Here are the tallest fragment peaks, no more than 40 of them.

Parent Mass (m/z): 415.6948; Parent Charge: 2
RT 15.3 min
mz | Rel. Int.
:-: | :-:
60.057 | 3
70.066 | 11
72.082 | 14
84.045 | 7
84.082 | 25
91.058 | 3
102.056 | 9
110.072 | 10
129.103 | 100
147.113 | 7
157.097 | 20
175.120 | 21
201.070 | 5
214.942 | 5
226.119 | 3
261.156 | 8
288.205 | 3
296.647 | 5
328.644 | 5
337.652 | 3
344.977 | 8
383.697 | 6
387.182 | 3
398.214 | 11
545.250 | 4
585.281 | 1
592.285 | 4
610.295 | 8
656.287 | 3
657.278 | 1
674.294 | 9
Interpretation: GVEM[Oxidation]HNK - high
Mods: oxidation on M4 | Calculated mass: 829.3752 Da | Precursor mass error: -0.2 ppm | Matched intensity: 77% | Protein match: Hexokinase-2 (Hk2, O08528) | Location: 552-558 | Residues the ladder does not order: none
Fragment annotation: 147.11 is y1 +K, 261.16 is y2 +N, 398.21 is y3 +H, 545.25 is y4 +M[Oxidation], 674.29 is y5 +E, 337.65 is y5++, 387.18 is y6++ +V, 157.10 is b2 +GV, 610.30 is y5-CH4SO, 656.29 is y5-H2O, 328.64 is y5-H2O++, 129.10 is a2, 383.70 is p-CH4SO++, 72.08 is imm(V), 84.05 is imm(E-H2O), 84.08 is imm(K-NH3), 102.06 is imm(E), 110.07 is imm(H)

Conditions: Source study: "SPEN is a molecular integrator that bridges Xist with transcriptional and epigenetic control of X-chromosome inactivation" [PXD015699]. Sample origin: Mus musculus. Conditions of this sample: material: nuclear extract; extract: GFP-trap immunoprecipitate. Digestion protease: trypsin. The spectra come from Q Exactive HF-X, and fragmentation was by HCD.